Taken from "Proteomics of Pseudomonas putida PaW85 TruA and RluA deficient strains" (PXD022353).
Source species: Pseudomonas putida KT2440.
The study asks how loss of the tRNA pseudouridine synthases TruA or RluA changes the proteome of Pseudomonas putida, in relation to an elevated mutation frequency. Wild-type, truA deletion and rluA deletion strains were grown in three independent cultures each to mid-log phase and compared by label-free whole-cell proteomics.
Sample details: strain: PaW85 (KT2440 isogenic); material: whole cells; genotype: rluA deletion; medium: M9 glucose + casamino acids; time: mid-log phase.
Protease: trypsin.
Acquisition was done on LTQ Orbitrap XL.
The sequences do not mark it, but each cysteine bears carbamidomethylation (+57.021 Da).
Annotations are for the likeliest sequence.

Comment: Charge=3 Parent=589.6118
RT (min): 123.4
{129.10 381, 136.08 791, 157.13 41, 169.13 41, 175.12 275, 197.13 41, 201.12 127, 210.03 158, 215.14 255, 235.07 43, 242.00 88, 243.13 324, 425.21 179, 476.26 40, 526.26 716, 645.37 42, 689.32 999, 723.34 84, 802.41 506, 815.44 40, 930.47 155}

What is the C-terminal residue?
Arginine [R].

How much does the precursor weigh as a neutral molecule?
A neutral mass of 1765.814 Da follows from (m/z − 1.00728) × 3.

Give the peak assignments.
y1 +R (175.12), y3 +SY (425.21), y4 +T (526.26), y5 +Y (689.32), y6 +L (802.41), y8 +GA (930.47), b2 +IE (243.13), a2 (215.14), immonium Y (136.08)

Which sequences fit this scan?
IEYSTDQGALYTSYR
Estimated confidence: secure

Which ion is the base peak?
m/z 689.32 represents y5, namely the last 5 residues (YTSYR), charge 1+.

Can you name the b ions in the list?
b2.

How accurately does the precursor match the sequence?
Calculated m/z 589.6126 implies an error of -1.3 ppm.

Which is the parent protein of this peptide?
endopeptidase La (PP_0680, Q88Q18), residues 335 to 349.